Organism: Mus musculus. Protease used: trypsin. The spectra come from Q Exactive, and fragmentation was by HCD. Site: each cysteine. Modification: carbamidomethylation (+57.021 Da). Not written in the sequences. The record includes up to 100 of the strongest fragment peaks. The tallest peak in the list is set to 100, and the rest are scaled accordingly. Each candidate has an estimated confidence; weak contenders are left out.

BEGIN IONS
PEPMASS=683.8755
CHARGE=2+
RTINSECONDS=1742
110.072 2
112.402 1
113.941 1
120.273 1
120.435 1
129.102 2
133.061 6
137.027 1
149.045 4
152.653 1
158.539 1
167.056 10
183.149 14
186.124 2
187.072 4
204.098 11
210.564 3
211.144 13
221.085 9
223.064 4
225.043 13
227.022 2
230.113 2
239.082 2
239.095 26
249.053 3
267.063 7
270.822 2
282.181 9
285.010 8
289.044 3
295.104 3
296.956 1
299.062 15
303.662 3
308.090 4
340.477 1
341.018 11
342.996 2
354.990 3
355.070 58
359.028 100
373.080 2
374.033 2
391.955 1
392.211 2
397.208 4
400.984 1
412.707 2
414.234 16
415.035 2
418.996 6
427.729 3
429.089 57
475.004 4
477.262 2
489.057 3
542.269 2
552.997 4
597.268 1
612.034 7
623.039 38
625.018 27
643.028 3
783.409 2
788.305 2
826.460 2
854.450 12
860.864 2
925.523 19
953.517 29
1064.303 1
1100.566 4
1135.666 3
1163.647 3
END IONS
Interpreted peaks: 953.517: b8 | 925.523: a8 | 414.234: y4 | 854.450: b7 | 204.098: y2 | 133.061: y1 | 397.208: y4-NH3 | 187.072: y2-NH3 | 427.729: b7^2+ | 1163.647: b10 | 1135.666: a10 | 783.409: b6 | 542.269: b4 | 392.211: b6^2+ | 477.262: b8^2+
Possible identities:
1) RQEQIQAVPIAN - 0.99
Mods: none | Elemental formula: C58H99N19O19 | Precursor error: -0.0 ppm | Matched intensity: 19% | Bond coverage: 6 of 11 | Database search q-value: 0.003 | Protein match: Plectin (Plec, Q9QXS1) | Termini: one end was not made by the enzyme